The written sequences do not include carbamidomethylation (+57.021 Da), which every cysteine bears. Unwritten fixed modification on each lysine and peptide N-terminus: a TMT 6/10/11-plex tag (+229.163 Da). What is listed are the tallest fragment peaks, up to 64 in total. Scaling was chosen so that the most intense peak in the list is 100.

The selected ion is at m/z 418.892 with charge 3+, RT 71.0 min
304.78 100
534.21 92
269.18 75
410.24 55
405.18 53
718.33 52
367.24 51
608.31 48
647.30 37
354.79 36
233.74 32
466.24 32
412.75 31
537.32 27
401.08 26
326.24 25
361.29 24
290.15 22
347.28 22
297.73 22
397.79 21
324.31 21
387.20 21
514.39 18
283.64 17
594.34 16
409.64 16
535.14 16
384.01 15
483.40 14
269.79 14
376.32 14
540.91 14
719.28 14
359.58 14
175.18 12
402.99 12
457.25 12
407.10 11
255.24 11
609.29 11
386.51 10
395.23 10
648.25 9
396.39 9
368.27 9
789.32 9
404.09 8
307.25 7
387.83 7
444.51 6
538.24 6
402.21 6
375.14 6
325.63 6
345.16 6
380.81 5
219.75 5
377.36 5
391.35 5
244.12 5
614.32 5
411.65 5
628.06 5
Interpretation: HVAALDEDR (prob. 99%)
Mods: only the fixed ones
Chemical formula: C50[13C]4H88N15[15N]O18
Calculated mass: 1253.6567 Da
Intensity explained: 57%
Bond coverage: 7 of 8
Species: Rattus norvegicus
Identified fragments: 175.18 y1, 233.74 b2(2+), 269.18 b3(2+), 290.15 y2, 304.78 b4(2+), 324.31 y5(2+), 359.58 y6(2+), 361.29 b5(2+), 367.24 b1, 368.27 b1 isotope, 395.23 y7(2+), 466.24 b2, 483.40 b7(2+), 534.21 y4, 535.14 y4 isotope, 537.32 b3, 538.24 b3 isotope, 540.91 b8(2+), 608.31 b4, 609.29 b4 isotope, 647.30 y5, 648.25 y5 isotope, 718.33 y6, 719.28 y6 isotope, 789.32 y7

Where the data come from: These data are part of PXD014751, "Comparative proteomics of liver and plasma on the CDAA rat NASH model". Taxonomy: Rattus norvegicus. Protease used: trypsin. Mass spectrometer Orbitrap Fusion Lumos, fragmentation CID. MS2 resolution: low (0.5 m/z tolerance).